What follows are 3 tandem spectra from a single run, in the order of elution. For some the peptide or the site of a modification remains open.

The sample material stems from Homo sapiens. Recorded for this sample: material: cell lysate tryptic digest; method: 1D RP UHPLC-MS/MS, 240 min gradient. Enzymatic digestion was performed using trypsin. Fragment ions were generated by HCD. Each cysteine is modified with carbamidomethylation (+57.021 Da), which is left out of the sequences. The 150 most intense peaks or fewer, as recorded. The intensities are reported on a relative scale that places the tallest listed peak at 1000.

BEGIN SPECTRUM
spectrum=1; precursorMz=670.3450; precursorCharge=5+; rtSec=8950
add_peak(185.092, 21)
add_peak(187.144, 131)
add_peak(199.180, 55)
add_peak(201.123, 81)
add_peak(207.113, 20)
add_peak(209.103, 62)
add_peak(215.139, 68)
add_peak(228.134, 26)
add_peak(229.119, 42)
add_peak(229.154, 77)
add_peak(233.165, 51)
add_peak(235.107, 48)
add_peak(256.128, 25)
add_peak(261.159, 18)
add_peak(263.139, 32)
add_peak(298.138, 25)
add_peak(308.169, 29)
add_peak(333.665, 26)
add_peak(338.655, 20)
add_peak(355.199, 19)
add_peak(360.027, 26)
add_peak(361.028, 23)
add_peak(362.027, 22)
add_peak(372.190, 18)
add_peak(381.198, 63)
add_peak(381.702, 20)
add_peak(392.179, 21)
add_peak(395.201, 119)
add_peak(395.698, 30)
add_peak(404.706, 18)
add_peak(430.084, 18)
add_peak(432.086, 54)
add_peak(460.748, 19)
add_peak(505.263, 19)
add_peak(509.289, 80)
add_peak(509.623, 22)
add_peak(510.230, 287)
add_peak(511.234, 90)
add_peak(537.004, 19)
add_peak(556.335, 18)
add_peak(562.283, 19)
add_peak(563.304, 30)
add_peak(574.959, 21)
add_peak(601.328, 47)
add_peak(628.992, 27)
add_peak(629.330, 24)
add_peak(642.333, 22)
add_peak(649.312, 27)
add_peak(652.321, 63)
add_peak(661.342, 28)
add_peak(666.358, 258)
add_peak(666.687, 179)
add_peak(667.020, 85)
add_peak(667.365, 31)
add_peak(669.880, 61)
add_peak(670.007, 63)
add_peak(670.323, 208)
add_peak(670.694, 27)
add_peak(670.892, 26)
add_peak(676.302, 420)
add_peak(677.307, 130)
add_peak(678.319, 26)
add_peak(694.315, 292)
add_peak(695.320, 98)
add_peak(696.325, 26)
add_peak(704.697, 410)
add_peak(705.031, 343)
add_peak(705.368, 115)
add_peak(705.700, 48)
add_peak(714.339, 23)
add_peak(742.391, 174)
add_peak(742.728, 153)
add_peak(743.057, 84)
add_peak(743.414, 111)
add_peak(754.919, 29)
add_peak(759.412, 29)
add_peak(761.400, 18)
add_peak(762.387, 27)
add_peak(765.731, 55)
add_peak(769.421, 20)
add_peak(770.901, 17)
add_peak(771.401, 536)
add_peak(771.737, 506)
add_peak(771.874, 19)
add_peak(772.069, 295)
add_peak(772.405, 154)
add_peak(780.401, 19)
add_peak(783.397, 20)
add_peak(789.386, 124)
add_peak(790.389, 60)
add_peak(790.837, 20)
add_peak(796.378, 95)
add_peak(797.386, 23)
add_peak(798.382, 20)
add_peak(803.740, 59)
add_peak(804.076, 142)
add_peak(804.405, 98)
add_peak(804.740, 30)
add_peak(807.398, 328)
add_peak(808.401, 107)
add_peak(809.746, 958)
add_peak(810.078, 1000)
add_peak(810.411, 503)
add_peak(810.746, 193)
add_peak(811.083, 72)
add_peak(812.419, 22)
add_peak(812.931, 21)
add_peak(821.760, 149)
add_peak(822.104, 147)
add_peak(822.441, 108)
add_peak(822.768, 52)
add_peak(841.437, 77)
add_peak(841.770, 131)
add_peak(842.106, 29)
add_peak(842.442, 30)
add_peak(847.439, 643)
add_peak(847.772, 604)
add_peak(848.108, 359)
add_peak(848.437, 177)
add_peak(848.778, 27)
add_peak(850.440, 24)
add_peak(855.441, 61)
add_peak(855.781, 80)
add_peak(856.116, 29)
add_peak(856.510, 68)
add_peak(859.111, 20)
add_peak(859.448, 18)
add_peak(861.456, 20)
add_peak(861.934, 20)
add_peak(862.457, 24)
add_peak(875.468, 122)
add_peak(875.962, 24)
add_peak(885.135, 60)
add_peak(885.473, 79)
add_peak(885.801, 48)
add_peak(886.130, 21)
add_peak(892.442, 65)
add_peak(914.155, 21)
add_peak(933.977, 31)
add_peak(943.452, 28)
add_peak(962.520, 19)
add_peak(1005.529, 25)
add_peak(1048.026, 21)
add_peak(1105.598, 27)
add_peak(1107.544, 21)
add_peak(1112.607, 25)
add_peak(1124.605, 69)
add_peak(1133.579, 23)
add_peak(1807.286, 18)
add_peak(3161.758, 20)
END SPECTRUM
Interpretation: HAVSDPSILDSLDLN[Deamidated]EDEREVLINNINRR (likely, 80%); else HAVSDPSILDSLDLNEDEREVLINNINRR at M+1 (long shot, 5%)
Species: Homo sapiens
Observed mass: 3346.689 Da
Explained peaks under the best match:
m/z 209.103: b2
m/z 308.169: b3
m/z 338.655: b7-H2O^2
m/z 395.201: b4
m/z 460.748: b9^2
m/z 509.289: y12^3
m/z 509.623: y12^3+i
m/z 510.230: b5
m/z 511.234: b5+i
m/z 556.335: y9^2
m/z 628.992: y15^3
m/z 629.330: y15^3+i
m/z 676.302: b7-H2O
m/z 677.307: b7-H2O+i
m/z 694.315: b7
m/z 695.320: b7+i
m/z 696.325: b7+2i
m/z 754.919: y12-NH3^2
m/z 789.386: b8-H2O
m/z 790.389: b8-H2O+i
m/z 807.398: b8
m/z 808.401: b8+i
m/z 812.419: y13-NH3^2
m/z 933.977: y15-H2O^2
m/z 1048.026: y17-H2O^2

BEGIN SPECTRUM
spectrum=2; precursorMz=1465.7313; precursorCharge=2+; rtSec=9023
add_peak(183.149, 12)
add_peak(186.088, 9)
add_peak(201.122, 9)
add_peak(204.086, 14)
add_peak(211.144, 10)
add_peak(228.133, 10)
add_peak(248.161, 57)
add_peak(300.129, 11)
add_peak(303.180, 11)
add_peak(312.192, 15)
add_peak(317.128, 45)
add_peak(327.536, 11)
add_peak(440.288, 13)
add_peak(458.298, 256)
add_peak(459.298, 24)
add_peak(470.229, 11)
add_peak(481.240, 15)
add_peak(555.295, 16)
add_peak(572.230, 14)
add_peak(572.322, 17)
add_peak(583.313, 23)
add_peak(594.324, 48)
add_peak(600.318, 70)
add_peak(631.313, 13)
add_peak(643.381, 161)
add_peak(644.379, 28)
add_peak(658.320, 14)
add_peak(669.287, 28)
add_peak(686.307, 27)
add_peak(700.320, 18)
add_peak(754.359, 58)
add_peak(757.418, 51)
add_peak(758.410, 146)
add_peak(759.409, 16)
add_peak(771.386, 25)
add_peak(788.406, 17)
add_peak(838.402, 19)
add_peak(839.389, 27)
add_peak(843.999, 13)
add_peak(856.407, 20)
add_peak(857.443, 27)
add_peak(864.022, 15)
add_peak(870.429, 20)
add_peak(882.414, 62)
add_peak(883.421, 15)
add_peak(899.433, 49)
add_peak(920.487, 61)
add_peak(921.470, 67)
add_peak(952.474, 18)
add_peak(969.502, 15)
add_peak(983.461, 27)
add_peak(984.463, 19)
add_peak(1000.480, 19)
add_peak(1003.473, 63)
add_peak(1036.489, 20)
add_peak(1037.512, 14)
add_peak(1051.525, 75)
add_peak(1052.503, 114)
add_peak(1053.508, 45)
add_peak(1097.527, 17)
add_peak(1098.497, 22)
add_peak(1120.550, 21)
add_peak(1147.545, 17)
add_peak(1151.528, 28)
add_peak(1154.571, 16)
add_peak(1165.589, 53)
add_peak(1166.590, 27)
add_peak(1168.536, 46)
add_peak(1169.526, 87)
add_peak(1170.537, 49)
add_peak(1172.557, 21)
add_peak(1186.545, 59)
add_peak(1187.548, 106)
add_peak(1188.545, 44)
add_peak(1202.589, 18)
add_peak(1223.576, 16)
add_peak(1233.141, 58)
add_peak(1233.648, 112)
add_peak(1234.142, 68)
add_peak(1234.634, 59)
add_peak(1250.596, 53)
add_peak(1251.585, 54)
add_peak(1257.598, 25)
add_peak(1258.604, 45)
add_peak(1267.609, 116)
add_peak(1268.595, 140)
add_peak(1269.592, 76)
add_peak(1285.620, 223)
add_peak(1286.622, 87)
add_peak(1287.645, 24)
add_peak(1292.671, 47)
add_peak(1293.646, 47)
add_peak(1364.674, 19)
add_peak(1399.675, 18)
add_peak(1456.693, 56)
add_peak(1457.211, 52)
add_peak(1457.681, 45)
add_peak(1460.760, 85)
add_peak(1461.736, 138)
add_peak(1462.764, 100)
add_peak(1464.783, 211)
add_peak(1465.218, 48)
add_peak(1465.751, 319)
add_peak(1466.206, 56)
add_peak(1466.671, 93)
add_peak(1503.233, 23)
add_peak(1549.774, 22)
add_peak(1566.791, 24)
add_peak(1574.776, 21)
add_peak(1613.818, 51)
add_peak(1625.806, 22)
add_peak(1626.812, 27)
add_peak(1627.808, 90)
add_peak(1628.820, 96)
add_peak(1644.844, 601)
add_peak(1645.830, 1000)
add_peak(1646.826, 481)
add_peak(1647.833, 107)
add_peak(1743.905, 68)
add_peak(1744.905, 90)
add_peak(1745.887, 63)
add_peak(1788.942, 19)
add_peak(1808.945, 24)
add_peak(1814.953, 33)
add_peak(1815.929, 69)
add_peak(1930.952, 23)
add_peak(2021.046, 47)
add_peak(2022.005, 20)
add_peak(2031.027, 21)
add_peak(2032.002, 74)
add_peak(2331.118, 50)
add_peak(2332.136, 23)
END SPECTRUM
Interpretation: MGQLGLGNQTDAVPSPAQIMYN[Deamidated]GQPITK (near certain, 99%)
Bond coverage: 18 of 27
Species: Homo sapiens
Observed mass: 2929.448 Da
Explained peaks:
m/z 183.149: internal PI-CO
m/z 186.088: internal GQ
m/z 211.144: internal PI
m/z 228.133: internal GLG
m/z 248.161: y2
m/z 300.129: internal GNQ
m/z 312.192: internal PIT
m/z 317.128: b3
m/z 440.288: y4-H2O
m/z 458.298: y4
m/z 459.298: y4+i
m/z 481.240: internal PSPAQ
m/z 572.322: a6
m/z 594.324: internal PSPAQI
m/z 600.318: b6
m/z 643.381: y6
m/z 644.379: y6+i
m/z 754.359: b8-NH3
m/z 758.410: y7
m/z 759.409: y7+i
m/z 771.386: b8
m/z 882.414: b9-NH3
m/z 883.421: b9-NH3+i
m/z 899.433: b9
m/z 921.470: y8
m/z 983.461: b10-NH3
m/z 984.463: b10-NH3+i
m/z 1000.480: b10
m/z 1052.503: y9
m/z 1053.508: y9+i
m/z 1098.497: b11-NH3
m/z 1165.589: y10
m/z 1166.590: y10+i
m/z 1168.536: b12-H2O
m/z 1169.526: b12-NH3
m/z 1170.537: b12-NH3+i
m/z 1186.545: b12
m/z 1267.609: b13-H2O
m/z 1268.595: b13-NH3
m/z 1269.592: b13-NH3+i
m/z 1285.620: b13
m/z 1286.622: b13+i
m/z 1293.646: y11
m/z 1364.674: y12
m/z 1456.693: p-H2O^2
m/z 1461.736: y13
m/z 1627.808: y15-H2O
m/z 1628.820: y15-H2O+i
m/z 1645.830: y15
m/z 1646.826: y15+i
m/z 1647.833: y15+2i
m/z 1744.905: y16
m/z 1815.929: y17
m/z 1930.952: y18
m/z 2032.002: y19
m/z 2331.118: y22
m/z 2332.136: y22+i

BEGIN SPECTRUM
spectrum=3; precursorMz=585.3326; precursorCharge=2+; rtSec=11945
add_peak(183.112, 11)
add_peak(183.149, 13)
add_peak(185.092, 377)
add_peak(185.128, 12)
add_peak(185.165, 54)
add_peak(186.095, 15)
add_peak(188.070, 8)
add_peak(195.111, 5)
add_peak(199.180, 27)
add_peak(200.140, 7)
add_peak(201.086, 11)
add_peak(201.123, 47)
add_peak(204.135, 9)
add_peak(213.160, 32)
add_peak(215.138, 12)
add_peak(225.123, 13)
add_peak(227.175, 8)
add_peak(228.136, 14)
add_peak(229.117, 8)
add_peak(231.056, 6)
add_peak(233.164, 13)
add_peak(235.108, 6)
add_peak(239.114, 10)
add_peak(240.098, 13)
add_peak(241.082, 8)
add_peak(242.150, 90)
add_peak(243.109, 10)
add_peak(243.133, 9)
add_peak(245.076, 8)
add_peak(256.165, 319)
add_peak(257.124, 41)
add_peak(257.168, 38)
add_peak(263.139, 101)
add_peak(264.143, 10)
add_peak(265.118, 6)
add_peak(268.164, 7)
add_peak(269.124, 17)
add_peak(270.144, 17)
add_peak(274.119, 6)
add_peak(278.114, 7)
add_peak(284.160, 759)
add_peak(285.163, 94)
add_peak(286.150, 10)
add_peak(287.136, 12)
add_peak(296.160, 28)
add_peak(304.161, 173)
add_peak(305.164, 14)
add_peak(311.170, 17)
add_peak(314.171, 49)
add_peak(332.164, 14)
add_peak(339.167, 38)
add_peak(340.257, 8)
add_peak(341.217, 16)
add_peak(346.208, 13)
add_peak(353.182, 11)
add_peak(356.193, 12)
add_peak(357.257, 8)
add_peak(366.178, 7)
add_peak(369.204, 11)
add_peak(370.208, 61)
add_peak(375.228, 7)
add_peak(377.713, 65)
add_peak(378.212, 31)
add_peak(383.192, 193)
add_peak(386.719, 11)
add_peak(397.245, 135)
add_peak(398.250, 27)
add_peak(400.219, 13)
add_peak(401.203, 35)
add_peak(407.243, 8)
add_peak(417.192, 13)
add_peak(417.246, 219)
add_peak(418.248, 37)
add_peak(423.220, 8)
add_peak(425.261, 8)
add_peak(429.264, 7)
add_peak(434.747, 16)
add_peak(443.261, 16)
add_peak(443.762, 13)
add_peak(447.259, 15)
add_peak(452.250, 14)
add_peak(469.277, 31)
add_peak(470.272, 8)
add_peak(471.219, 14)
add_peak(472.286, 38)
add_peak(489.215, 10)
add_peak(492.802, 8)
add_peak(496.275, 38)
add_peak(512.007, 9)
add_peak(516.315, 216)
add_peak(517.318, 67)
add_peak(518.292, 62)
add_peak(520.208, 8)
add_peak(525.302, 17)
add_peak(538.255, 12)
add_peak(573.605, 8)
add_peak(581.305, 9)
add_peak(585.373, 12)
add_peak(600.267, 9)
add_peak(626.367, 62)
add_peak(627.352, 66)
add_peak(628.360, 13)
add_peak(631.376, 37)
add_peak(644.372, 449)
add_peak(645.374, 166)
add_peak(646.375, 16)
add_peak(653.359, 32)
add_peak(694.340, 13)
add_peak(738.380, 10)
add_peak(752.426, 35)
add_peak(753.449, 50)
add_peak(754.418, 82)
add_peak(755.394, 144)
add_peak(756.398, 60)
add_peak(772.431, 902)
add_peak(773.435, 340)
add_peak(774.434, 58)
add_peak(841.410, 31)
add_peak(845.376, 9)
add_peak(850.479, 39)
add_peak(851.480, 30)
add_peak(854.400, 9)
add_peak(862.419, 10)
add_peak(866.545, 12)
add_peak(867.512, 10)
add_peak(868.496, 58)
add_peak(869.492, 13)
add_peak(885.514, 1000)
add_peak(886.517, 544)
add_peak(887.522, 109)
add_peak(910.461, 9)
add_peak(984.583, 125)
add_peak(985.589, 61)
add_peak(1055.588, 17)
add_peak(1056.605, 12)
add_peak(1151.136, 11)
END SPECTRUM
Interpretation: [Carbamyl]-AAVLQQVLER (near certain, 99%)
Bond coverage: 7 of 9
Species: Homo sapiens
Observed mass: 1168.651 Da
Explained peaks:
m/z 185.165: internal VL-CO
m/z 200.140: internal QV-CO
m/z 213.160: internal VL
m/z 215.138: internal LE-CO
m/z 225.123: internal LE-H2O
m/z 228.136: internal QV
m/z 242.150: internal LQ
m/z 243.133: internal LE
m/z 257.124: internal QQ
m/z 286.150: y2-H2O
m/z 287.136: y2-NH3
m/z 304.161: y2
m/z 305.164: y2+i
m/z 341.217: internal VLQ
m/z 356.193: internal QQV
m/z 370.208: internal LQQ
m/z 377.713: y6-H2O^2
m/z 378.212: y6-H2O^2+i
m/z 386.719: y6^2
m/z 400.219: y3-NH3
m/z 417.246: y3
m/z 418.248: y3+i
m/z 434.747: y7-NH3^2
m/z 443.261: y7^2
m/z 443.762: y7^2+i
m/z 469.277: internal VLQQ
m/z 516.315: y4
m/z 517.318: y4+i
m/z 626.367: y5-H2O
m/z 627.352: y5-NH3
m/z 628.360: y5-NH3+i
m/z 644.372: y5
m/z 645.374: y5+i
m/z 646.375: y5+2i
m/z 754.418: y6-H2O
m/z 772.431: y6
m/z 773.435: y6+i
m/z 774.434: y6+2i
m/z 867.512: y7-H2O
m/z 868.496: y7-NH3
m/z 869.492: y7-NH3+i
m/z 885.514: y7
m/z 886.517: y7+i
m/z 887.522: y7+2i
m/z 984.583: y8
m/z 985.589: y8+i